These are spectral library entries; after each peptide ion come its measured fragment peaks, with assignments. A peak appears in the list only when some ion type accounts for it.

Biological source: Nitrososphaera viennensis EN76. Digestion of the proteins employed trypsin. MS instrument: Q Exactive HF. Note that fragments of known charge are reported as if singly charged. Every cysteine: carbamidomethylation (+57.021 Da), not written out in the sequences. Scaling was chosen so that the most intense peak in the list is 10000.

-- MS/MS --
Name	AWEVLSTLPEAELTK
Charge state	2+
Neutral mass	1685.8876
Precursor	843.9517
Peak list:
(147.113 | 434) [y1]
(159.092 | 675) [Imm-W]
(183.113 | 457) [int. LS-H2O]
(201.123 | 729) [int. LS]
(227.103 | 743) [int. PE]
(229.118 | 742) [int. EV]
(230.129 | 1234) [a2]
(258.124 | 9614) [b2]
(298.139 | 375) [int. PEA]
(316.129 | 1048) [int. WE]
(361.244 | 717) [y3]
(387.166 | 7861) [b3]
(415.197 | 1008) [int. WEV]
(427.183 | 2076) [int. PEAE]
(458.241 | 569) [a4]
(486.235 | 2468) [b4]
(490.286 | 609) [y4]
(540.266 | 1182) [int. PEAEL]
(561.324 | 1602) [y5]
(599.316 | 1176) [b5]
(641.318 | 431) [int. PEAELT]
(787.421 | 10000) [y7]
(900.503 | 2869) [y8]
(1001.554 | 2620) [y9]
(1088.586 | 8003) [y10]
(1201.668 | 6899) [y11]
(1300.728 | 1603) [y12]
(1411.762 | 485) [y13-H2O]
(1429.776 | 825) [y13]
Confidence: 0.99

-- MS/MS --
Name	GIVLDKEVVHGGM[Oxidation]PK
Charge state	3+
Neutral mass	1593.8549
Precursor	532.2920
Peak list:
(110.072 | 1866) [Imm-H]
(129.102 | 2384) [y1-H2O]
(143.118 | 10000) [a2]
(147.113 | 505) [y1]
(171.113 | 4854) [b2]
(185.165 | 2247) [int. IV-CO]
(213.160 | 738) [int. IV]
(226.155 | 609) [y2-H2O]
(244.129 | 948) [int. DK]
(244.165 | 1919) [y2]
(270.181 | 2607) [b3]
(328.186 | 515) [int. VLD]
(357.213 | 552) [int. LDK]
(399.145 | 569) [int. HGGM[Oxidation]]
(441.245 | 1189) [y5-CH4SO]
(456.281 | 473) [int. VLDK]
(486.256 | 821) [int. LDKE]
(505.244 | 3987) [y5]
(578.304 | 1573) [y6-CH4SO]
(642.303 | 6328) [y6]
(677.373 | 1327) [y7-CH4SO]
(741.370 | 2394) [y7]
(755.428 | 977) [b7]
(776.440 | 843) [y8-CH4SO]
(840.439 | 1667) [y8]
(854.499 | 986) [b8]
(905.483 | 1276) [y9-CH4SO]
(953.566 | 472) [b9]
(969.484 | 1738) [y9]
(1033.575 | 766) [y10-CH4SO]
(1097.577 | 3430) [y10]
(1148.604 | 1920) [y11-CH4SO]
(1194.589 | 618) [y11-H2O]
(1212.604 | 6924) [y11]
(1261.689 | 2810) [y12-CH4SO]
(1307.675 | 671) [y12-H2O]
(1325.690 | 7588) [y12]
(1360.757 | 3591) [y13-CH4SO]
(1424.757 | 9521) [y13]
(1594.859 | 3037) [parent]
Confidence: 0.99

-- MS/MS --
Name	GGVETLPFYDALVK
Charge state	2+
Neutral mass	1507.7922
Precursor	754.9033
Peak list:
(120.081 | 216) [Imm-F]
(129.102 | 312) [y1-H2O]
(147.113 | 461) [y1]
(186.124 | 337) [a3]
(213.087 | 491) [int. ET-H2O]
(214.119 | 1037) [b3]
(217.134 | 273) [int. PF-CO]
(229.118 | 446) [int. VE]
(231.098 | 200) [int. ET]
(245.129 | 359) [int. PF]
(315.166 | 317) [a4]
(330.165 | 252) [int. VET]
(343.161 | 578) [b4]
(359.265 | 313) [y3]
(408.190 | 403) [int. PFY]
(426.198 | 776) [b5-H2O]
(430.303 | 635) [y4]
(444.209 | 455) [b5]
(521.276 | 183) [int. LPFY]
(523.218 | 1116) [int. PFYD]
(529.298 | 346) [a6]
(539.282 | 1082) [b6-H2O]
(545.331 | 342) [y5]
(557.294 | 292) [b6]
(594.256 | 1417) [int. PFYDA]
(707.340 | 1586) [int. PFYDAL]
(708.398 | 326) [y6]
(855.454 | 188) [y7]
(952.514 | 10000) [y8]
(1065.594 | 973) [y9]
(1166.641 | 950) [y10]
(1295.687 | 286) [y11]
Confidence: 0.99

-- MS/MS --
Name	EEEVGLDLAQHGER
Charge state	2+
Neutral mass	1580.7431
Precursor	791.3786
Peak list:
(175.119 | 649) [y1]
(201.123 | 326) [int. EV-CO]
(211.108 | 107) [int. EV-H2O]
(229.119 | 358) [int. EV]
(231.098 | 864) [a2]
(241.082 | 1995) [b2-H2O]
(259.092 | 1747) [b2]
(286.140 | 393) [int. EVG]
(300.155 | 120) [int. DLA]
(304.163 | 119) [y2]
(358.162 | 139) [int. EEV]
(361.183 | 1301) [y3]
(370.125 | 1919) [b3-H2O]
(385.209 | 312) [int. VGLD]
(388.135 | 2639) [b3]
(459.209 | 219) [a4]
(463.228 | 170) [y8++]
(469.193 | 706) [b4-H2O]
(487.204 | 212) [b4]
(498.243 | 1682) [y4]
(526.214 | 695) [b5-H2O]
(544.224 | 276) [b5]
(609.273 | 166) [y5-NH3]
(626.300 | 1484) [y5]
(639.299 | 177) [b6-H2O]
(657.309 | 174) [b6]
(697.338 | 2549) [y6]
(726.857 | 120) [y13++]
(754.327 | 135) [b7-H2O]
(772.336 | 168) [b7]
(810.422 | 2944) [y7]
(908.425 | 214) [y8-NH3]
(925.448 | 4331) [y8]
(1038.533 | 1848) [y9]
(1077.549 | 138) [y10-H2O]
(1078.530 | 368) [y10-NH3]
(1095.554 | 10000) [y10]
(1194.622 | 3718) [y11]
(1305.655 | 728) [y12-H2O]
(1323.667 | 1469) [y12]
(1434.705 | 114) [y13-H2O]
(1581.750 | 2257) [parent]
Confidence: 0.99

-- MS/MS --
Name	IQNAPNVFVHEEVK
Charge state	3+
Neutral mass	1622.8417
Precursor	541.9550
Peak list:
(120.081 | 1278) [Imm-F]
(129.102 | 1897) [y1-H2O]
(130.086 | 993) [y1-NH3]
(147.113 | 1925) [y1]
(225.123 | 1496) [b2-NH3]
(242.150 | 2545) [b2]
(246.181 | 1399) [y2]
(311.171 | 1453) [int. PNV]
(314.145 | 523) [int. QNA]
(357.214 | 558) [y3-H2O]
(427.231 | 571) [b4]
(504.267 | 872) [y4]
(634.836 | 744) [y11++]
(641.325 | 3078) [y5]
(740.396 | 1956) [y6]
(887.464 | 5299) [y7]
(986.529 | 1996) [y8]
(1100.570 | 2349) [y9]
(1180.599 | 693) [y10-NH3]
(1197.627 | 10000) [y10]
(1493.743 | 1177) [y13-NH3]
Confidence: 0.99